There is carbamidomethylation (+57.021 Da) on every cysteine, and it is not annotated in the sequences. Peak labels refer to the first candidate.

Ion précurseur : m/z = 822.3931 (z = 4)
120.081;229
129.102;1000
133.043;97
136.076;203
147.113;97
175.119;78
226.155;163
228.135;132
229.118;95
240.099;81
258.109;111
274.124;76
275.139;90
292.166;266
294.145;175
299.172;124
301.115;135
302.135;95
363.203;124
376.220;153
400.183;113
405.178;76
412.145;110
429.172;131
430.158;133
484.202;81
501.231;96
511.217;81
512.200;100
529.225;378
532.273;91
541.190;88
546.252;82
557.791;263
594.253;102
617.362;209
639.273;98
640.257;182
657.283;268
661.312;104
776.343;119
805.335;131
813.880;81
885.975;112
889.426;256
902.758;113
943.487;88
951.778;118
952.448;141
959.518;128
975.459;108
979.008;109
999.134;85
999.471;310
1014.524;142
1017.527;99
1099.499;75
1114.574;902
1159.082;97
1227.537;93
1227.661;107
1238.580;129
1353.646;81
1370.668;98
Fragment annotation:
- y4, 532.273
- y5, 661.312
- y6, 776.343
- y7, 889.426
- y8, 1017.527
- y9, 1114.574
- y9++, 557.791
- y10, 1227.661
- y15++, 885.975
- y16++, 943.487
- y17++, 979.008
- y18++, 1014.524
- y21++, 1238.580
- y23+++, 902.758
- y24+++, 951.778
- y25+++, 975.459
- y26+++, 999.134
- b2, 292.166
- b3, 363.203
- b2-NH3, 275.139
- int(AAD), 258.109
- Imm-F, 120.081
- Imm-C(cam), 133.043
- Imm-Y, 136.076
ID: YKAAFTECCQAADKAACLLPKLDELRDE
Reliability: 99%
Mods: only the fixed ones; Molecular formula: C140H224N38O47S3; Calculated mass: 3285.5468 Da; Error: -1.1 ppm; Share of listed intensity explained: 41%; Backbone bonds with an ion: 16 of 27; Protein: Albumin (ALB, P02768); Taxon: Homo sapiens; Measured neutral mass: 3285.543 Da

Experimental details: Organism: Homo sapiens. Sample conditions: clinical group: histologically normal; time: fetal; material: gut; extract: basic reversed-phase peptide fractionation; method: basic reversed-phase fractionation, LTQ Orbitrap Elite; fraction: 21. MS2 fragmentation method: HCD.